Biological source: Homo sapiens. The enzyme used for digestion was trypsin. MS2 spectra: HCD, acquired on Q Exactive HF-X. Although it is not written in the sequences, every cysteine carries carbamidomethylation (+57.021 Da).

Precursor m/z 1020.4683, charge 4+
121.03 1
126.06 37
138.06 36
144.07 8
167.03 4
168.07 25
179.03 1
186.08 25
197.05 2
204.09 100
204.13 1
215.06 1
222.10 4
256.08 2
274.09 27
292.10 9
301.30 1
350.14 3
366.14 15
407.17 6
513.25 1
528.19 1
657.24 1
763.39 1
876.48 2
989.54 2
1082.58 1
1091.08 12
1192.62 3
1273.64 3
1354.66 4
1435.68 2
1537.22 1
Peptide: unknown